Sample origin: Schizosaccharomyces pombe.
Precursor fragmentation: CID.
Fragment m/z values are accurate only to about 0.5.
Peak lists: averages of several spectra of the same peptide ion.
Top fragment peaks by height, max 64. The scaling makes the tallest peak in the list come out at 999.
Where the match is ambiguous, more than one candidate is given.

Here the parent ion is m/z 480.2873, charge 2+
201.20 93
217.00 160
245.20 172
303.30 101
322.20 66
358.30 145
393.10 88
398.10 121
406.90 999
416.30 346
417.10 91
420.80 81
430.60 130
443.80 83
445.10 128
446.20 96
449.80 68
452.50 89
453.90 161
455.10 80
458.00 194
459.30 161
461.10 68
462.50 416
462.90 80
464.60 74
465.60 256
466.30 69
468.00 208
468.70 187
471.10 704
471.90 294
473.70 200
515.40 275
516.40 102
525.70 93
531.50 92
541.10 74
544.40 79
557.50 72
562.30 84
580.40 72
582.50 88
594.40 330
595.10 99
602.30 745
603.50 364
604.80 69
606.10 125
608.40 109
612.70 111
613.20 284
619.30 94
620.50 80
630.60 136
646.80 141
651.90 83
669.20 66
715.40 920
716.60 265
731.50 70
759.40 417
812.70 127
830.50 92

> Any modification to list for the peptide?
No reportable modification.

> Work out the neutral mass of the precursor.
By the relation M = (m/z − 1.00728) × 2, M is 958.560 Da.

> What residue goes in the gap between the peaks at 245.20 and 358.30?
The gap is 113.10, which matches leucine or isoleucine (L/I), residue mass 113.08.

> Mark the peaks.
303.30 → y2
416.30 → y3
515.40 → y4
602.30 → y5
715.40 → y6
406.90 → y7^2
245.20 → b2
358.30 → b3
544.40 → b5
471.10 → parent-H2O^2
417.10 → y3+i
516.40 → y4+i
716.60 → y6+i

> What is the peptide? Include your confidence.
FPLSVLQR
Reliability: almost certain

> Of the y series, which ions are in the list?
y2, y3, y4, y5, y6 and y7.

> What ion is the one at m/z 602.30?
The peak at m/z 602.30 comes from y5, that is, the last 5 residues (SVLQR), charge 1+.

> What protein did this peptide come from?
DNA polymerase alpha-associated DNA helicase A (hcs1, O94247), residues 44 to 51.